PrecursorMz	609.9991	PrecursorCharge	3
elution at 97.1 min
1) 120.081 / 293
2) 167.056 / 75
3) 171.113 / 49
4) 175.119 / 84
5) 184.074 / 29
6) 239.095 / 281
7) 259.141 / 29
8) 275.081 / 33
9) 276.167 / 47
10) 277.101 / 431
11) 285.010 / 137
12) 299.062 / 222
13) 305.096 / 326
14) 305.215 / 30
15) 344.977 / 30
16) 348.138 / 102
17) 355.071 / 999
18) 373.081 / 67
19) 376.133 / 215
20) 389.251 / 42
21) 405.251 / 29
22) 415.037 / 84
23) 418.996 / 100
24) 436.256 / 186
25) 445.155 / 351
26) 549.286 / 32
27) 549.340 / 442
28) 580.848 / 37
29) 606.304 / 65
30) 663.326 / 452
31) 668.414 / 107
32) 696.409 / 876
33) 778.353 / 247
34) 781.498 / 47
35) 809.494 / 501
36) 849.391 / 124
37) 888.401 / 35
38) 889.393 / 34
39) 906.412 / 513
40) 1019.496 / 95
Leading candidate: [TMTpro]-MLFLLGADGGC[Carbamidomethyl]ITR
Certainty: 99%
Other candidates: n/a
Chemical formula: C74[13C]7H135N19[15N]2O22S2; Theoretical neutral mass: 1826.9708 Da; Precursor mass error: +2.6 ppm; Explained intensity: 55%; Species: Mus musculus; Measured neutral mass: 1826.975 Da; Residues whose order the peaks leave open: none
Fragment annotation:
175.119  y1+
276.167  y2+
389.251  y3+
549.286  y4+
606.304  y5+
663.326  y6+
778.353  y7+
849.391  y8+
906.412  y9+
1019.496  y10+
436.256  b1+
549.340  b2+
696.409  b3+
809.494  b4+
259.141  y2-NH3+
888.401  y9-H2O+
889.393  y9-NH3+
668.414  a3+
781.498  a4+
171.113  LG internal
275.081  GGC[Carbamidomethyl] internal
120.081  F immonium
305.215  intact tag

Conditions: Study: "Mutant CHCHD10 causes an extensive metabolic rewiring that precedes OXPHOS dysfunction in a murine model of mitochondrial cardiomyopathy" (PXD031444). Sample organism: Mus musculus. Recorded for this sample: material: heart. Digest: trypsin. Recorded with HCD fragmentation (instrument: Orbitrap Fusion Lumos).